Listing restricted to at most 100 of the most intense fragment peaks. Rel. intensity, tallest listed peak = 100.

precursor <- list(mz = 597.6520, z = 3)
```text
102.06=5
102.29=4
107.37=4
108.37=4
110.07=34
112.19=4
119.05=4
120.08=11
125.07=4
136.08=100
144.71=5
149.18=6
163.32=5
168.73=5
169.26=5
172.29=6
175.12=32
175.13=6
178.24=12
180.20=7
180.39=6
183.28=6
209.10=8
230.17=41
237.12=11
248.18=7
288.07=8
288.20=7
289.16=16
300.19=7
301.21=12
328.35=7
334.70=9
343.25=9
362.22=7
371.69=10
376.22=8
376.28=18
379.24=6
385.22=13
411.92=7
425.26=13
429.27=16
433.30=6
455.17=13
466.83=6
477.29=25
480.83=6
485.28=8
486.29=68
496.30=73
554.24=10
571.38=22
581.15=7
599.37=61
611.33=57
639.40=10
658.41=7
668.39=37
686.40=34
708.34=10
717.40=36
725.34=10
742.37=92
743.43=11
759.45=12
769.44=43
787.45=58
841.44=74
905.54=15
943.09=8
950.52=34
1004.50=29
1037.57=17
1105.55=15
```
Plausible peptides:
  [+229.1629]-AQGLSTYVMDAHIR (high, 99%)
Modifications: a TMT 6/10/11-plex tag on the N-terminus | Calculated monoisotopic mass: 1789.9348 Da | Share of listed intensity explained: 70% | Backbone bonds with an ion: 13 of 13 | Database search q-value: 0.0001 | Protein match: Glycine N-acyltransferase-like protein (GLYAT, A0ABI7YFY7) | Position in protein: 238-251 | Precursor neutral mass: 1789.934 Da | Residues whose order the peaks leave open: none
Peak annotations: 110.07 imm(H) | 136.08 imm(Y) | 175.12 y1 | 209.10 int. AH | 230.17 intact tag | 288.20 y2 | 301.21 b1 | 371.69 y6(2+) | 425.26 y3 | 429.27 b2 | 455.17 int. MDAH | 486.29 b3 | 496.30 y4 | 571.38 a4 | 599.37 b4 | 611.33 y5 | 658.41 a5 | 668.39 b5-H2O | 686.40 b5 | 725.34 y6-NH3 | 742.37 y6 | 769.44 b6-H2O | 787.45 b6 | 841.44 y7 | 950.52 b7 | 1004.50 y8 | 1105.55 y9

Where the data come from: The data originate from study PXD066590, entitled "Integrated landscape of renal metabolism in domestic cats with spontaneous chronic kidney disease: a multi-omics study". organism=Felis catus. Cleavage enzyme: trypsin. The instrument was Orbitrap Fusion Lumos.